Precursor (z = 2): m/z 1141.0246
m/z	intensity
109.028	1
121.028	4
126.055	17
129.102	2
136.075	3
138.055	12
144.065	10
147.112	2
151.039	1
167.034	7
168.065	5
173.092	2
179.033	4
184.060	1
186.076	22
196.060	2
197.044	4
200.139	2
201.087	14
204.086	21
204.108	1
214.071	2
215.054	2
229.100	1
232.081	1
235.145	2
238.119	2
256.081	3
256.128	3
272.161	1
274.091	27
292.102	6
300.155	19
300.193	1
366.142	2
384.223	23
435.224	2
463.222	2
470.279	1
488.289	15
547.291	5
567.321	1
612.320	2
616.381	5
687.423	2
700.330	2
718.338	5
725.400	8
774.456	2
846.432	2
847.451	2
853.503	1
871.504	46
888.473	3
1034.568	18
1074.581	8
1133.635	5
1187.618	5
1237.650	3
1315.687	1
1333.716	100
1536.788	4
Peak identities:
- y1 +K, 147.11
- y4 +PMI, 488.29
- y5 +K, 616.38
- y6 +A, 687.42
- y7 +S, 774.46
- y8 +P, 871.50
- y9 +Y, 1034.57
- y10 +V, 1133.64
- y10^2, 567.32
- b2 +AE, 201.09
- b3 +V, 300.16
- b4 +Y, 463.22
- b7 +PSA, 718.34
- b8 +K, 846.43
- b11 +PMI, 1187.62
- y1-18, 129.10
- y4-18, 470.28
- b7-18, 700.33
- a2, 173.09
- a3, 272.16
- a4, 435.22
- oxonium HexNAc fragment, 138.06
- oxonium HexNAc fragment, 144.07
- oxonium HexNAc-2H2O, 168.07
- oxonium HexNAc-H2O, 186.08
- oxonium HexNAc, 204.09
- oxonium NeuAc-H2O, 274.09
- oxonium NeuAc, 292.10
- oxonium HexHexNAc, 366.14
- Y0, 1333.72
- Y1, 1536.79
- int. AK, 200.14
- int. PM, 229.10
- int. PSA-18, 238.12
- int. PSA, 256.13
- int. PSAK, 384.22
- int. PSAKPM, 612.32
- imm Y, 136.08
Ranked matches:
* AEVYPS[Glycan:O-HexNAc1Hex1NeuAc2]AKPMIK (0.90)
Chemical formula: C97H157N17O43S
Calculated mass: 2280.0342 Da
Mass error: +0.2 ppm

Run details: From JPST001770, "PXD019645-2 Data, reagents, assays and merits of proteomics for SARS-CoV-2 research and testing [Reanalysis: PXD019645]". Digest: trypsin. Acquired on Orbitrap Fusion Lumos.